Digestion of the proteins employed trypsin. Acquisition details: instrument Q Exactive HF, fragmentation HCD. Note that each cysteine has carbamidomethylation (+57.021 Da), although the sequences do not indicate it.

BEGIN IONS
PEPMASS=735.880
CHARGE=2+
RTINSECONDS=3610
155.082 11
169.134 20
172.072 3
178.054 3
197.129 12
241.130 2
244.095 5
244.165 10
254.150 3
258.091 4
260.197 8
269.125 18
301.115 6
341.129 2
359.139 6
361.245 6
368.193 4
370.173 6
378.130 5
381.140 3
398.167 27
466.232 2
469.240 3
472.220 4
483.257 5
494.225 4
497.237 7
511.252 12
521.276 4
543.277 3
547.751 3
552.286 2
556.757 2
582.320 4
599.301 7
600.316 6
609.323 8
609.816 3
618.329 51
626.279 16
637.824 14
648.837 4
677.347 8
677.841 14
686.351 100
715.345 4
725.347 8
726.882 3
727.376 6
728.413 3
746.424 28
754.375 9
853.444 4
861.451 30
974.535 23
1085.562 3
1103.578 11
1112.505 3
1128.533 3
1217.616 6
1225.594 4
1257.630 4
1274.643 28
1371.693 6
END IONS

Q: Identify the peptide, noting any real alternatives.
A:
1. VPGNEIDKPCTIK (confidence 0.90)

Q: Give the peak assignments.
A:
int(PG)	155.082
a2	169.134
int(GN)	172.072
b2	197.129
int(NE)	244.095
b3	254.150
int(PC)	258.091
y2	260.197
int(PGN)	269.125
int(GNE)	301.115
int(PCT-H2O)	341.129
int(PCT)	359.139
y3	361.245
b4	368.193
int(PGNE)	398.167
a5	469.240
int(PCTI)	472.220
b5	497.237
int(PGNEI)	511.252
y4	521.276
y5-H2O	600.316
y5	618.329
int(PGNEID)	626.279
y11 2+	637.824
y12-H2O 2+	677.347
y12-NH3 2+	677.841
y12 2+	686.351
b7	725.347
p-H2O 2+	726.882
p-NH3 2+	727.376
y6-H2O	728.413
y6	746.424
b8	853.444
y7	861.451
y8	974.535
y9-H2O	1085.562
y9	1103.578
y10	1217.616
y11	1274.643
y12	1371.693

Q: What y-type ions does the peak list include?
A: y2, y3, y4, y5, y6, y7, y8, y9, y10, y11 and y12.

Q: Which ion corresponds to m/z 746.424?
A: mz=746.424; ion=y6; description=the last 6 residues (KPCTIK), charge 1+

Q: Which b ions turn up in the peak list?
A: b2, b3, b4, b5, b7 and b8.

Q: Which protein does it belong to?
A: Apolipophorins (LOC112453878, A0A6J1PMU0, Temnothorax curvispinosus), residues 1688 to 1700; the same sequence is also encoded elsewhere (other genes: 1).